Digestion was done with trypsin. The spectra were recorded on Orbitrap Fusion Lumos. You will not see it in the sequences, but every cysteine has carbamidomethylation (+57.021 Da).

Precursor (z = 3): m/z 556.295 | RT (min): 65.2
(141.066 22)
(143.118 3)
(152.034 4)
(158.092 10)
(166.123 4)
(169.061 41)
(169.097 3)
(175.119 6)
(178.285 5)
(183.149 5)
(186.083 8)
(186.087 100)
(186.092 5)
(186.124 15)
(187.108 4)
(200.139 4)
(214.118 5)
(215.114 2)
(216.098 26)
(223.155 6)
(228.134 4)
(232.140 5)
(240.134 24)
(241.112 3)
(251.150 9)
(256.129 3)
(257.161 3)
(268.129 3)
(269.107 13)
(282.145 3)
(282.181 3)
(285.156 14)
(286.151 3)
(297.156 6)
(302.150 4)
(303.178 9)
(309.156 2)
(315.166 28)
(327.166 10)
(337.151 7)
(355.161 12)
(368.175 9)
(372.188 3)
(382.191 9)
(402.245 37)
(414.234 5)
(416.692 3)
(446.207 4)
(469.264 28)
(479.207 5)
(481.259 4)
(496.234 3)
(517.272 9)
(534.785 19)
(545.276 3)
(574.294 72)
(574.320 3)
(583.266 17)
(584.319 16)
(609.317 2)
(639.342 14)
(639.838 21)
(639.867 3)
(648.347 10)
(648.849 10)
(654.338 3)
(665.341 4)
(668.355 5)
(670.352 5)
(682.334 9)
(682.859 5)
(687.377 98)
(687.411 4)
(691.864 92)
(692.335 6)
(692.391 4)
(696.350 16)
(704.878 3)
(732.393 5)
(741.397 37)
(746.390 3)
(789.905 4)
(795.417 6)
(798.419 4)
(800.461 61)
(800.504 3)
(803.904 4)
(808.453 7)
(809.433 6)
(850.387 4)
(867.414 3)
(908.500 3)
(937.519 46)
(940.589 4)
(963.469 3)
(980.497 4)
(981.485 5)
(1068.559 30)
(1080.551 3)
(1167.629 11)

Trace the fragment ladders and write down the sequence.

The precursor ion at m/z 556.295 carries charge 3+, so its neutral mass is 1665.863 Da.

Take water plus a proton (19.018) as the start and read the y series from the C-terminus:
y1 175.119: +156.101 = R
y2 232.140: +57.021 = G
y3 303.178: +71.038 = A
y4 402.245: +99.067 = V
y5 517.272: +115.027 = D
y6 574.294: +57.022 = G
y7 687.377: +113.083 = L/I
y8 800.461: +113.084 = L/I
y9 937.519: +137.058 = H
y10 1068.559: +131.040 = M
y11 1167.629: +99.070 = V
Last y ion to MH+: 499.24 = a stretch that the mass alone does not identify

Beginning at a proton (1.007), read the b ions from the N-terminus:
b2 186.087: +185.080 = maybe A + N, or G + Q; order not shown
b3 285.156: +99.069 = V
b4 372.188: +87.032 = S
b ion 867.414: +495.226 = a stretch that the mass alone does not identify
b ion 980.497: +113.083 = L/I

Between the cleavages of b 372.188 and y 1167.629, by the precursor mass: 128.06 = Q

Reading, N- to C-terminus: <gap 185.080>VSQVMHLLGDVAGR (unresolved stretches are given as masses). Mass does not tell L from I, so L stands for either.

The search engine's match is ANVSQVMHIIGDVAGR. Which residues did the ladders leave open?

AN weighs 185.080, for the gap of 185.080.
Total: 1665.862 Da calculated, 1665.863 Da from the precursor.

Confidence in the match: confident
Interpreted peaks:
158.092 a2
169.061 b2-NH3
169.097 internal VS-H2O
175.119 y1
186.087 b2
186.124 internal NV-CO
187.108 internal VS
200.139 internal QV-CO
214.118 internal NV
215.114 y2-NH3
216.098 internal SQ
223.155 internal HI-CO
228.134 internal QV
232.140 y2
241.112 internal MH-CO
251.150 internal HI
257.161 a3
268.129 b3-NH3
269.107 internal MH
285.156 b3
286.151 y3-NH3
297.156 internal VSQ-H2O
303.178 y3
315.166 internal VSQ
355.161 b4-NH3
368.175 internal VMH
372.188 b4
382.191 internal MHI
402.245 y4
414.234 internal VSQV
446.207 internal SQVM
469.264 y9^2
481.259 internal VMHI
496.234 internal QVMH
517.272 y5
534.785 y10^2
574.294 y6
584.319 y11^2
639.342 y12-H2O^2
639.838 y12-NH3^2
648.347 y12^2
648.849 y12^2+i
670.352 y7-NH3
682.859 b13^2
687.377 y7
691.864 y13^2
732.393 y14-H2O^2
741.397 y14^2
789.905 y15-NH3^2
798.419 y15^2
800.461 y8
850.387 b8-NH3
867.414 b8
937.519 y9
963.469 b9-NH3
980.497 b9
1068.559 y10
1167.629 y11